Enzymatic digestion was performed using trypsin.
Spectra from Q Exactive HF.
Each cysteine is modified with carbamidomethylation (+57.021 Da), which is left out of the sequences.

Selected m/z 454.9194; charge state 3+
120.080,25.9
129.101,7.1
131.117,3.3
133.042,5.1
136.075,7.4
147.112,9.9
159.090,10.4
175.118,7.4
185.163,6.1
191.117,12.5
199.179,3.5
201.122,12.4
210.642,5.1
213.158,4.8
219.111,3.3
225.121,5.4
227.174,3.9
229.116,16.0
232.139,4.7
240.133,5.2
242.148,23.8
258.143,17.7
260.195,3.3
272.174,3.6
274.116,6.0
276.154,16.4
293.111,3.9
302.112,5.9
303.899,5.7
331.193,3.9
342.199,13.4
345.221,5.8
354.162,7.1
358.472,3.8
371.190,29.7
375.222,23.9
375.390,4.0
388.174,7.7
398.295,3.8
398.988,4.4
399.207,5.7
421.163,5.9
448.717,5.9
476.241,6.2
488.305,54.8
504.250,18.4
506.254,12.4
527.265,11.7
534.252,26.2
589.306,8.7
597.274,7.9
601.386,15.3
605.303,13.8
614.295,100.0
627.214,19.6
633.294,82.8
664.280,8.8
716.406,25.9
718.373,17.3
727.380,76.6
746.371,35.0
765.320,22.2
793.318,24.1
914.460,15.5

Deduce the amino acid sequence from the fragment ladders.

Converting the precursor at m/z 454.9194 (3+) to neutral mass gives 1361.736 Da.

Here is the y series, read from the C-terminus and starting from water plus a proton (19.018):
y1 147.112: +128.094 = K
y2 276.154: +129.042 = E
y3 375.222: +99.068 = V
y4 488.305: +113.083 = L/I
y5 601.386: +113.081 = L/I
Step from the last y ion to MH+: 761.36 = unidentified residues

b series, N-terminal residue first, counted from a proton (1.007):
b2 242.148: +241.141 = tentatively L/I + Q, order unknown
b3 371.190: +129.042 = E
b4 534.252: +163.062 = Y

From b 534.252, y 601.386 and the neutral mass: 228.11 = tentatively D + L/I, or E + V, or M + P, order unknown

Combined: (241.141 Da)EY(228.11 Da)LLVEK. These steps give only the mass of each gap. Read L as L or I.

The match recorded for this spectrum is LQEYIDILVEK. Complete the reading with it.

241.141 = LQ (calculated 241.143)
228.11 = ID (calculated 228.111)
Its calculated mass is 1361.744 Da, and the precursor gives 1361.736.

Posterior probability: 99%
Peak annotations: 129.101 (y1-H2O+), 136.075 (Y immonium), 147.112 (y1+), 225.121 (b2-NH3+), 242.148 (b2+), 258.143 (y2-H2O+), 276.154 (y2+), 342.199 (int. IDI), 354.162 (b3-NH3+), 371.190 (b3+), 375.222 (y3+), 488.305 (y4+), 506.254 (a4+), 534.252 (b4+), 601.386 (y5+)